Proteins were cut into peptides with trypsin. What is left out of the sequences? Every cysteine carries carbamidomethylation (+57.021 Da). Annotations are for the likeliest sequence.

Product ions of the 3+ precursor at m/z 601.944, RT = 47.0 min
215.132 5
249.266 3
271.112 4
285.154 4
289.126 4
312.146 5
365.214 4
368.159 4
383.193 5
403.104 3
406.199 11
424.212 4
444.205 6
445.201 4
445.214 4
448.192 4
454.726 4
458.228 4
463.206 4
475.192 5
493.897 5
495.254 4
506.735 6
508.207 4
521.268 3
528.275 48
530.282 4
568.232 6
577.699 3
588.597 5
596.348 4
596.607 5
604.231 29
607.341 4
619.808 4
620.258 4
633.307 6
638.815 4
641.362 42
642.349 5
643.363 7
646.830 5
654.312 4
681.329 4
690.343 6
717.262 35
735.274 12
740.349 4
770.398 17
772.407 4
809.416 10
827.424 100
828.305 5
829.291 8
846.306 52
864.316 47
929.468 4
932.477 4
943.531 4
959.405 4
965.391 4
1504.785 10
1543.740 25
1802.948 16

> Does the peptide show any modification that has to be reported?
No modifications to list.

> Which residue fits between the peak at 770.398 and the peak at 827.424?
The residue mass of glycine (G) is 57.021, which matches the gap of 57.026.

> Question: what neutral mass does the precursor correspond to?
Mass (neutral) 1802.810 Da, computed as (m/z − 1.00728) × 3.

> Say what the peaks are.
365.214 y3
528.275 y4
641.362 y5
770.398 y6
827.424 y7
1543.740 y13
620.258 b5
735.274 b6
864.316 b7
809.416 y7-H2O
619.808 y11-NH3++
403.104 b3-H2O
717.262 b6-H2O
846.306 b7-H2O
959.405 b8-H2O
444.205 KADE internal
475.192 CKAD internal
495.254 IYFA internal

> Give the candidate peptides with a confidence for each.
#1 EMCKADELGEIYFAK	0.99

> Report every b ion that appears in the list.
b5, b6 and b7.

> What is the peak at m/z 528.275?
That's y4 at m/z 528.275, in other words the last 4 residues (YFAK), charge 1+.

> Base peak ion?
m/z 827.424 represents y7, namely the last 7 residues (GEIYFAK), charge 1+.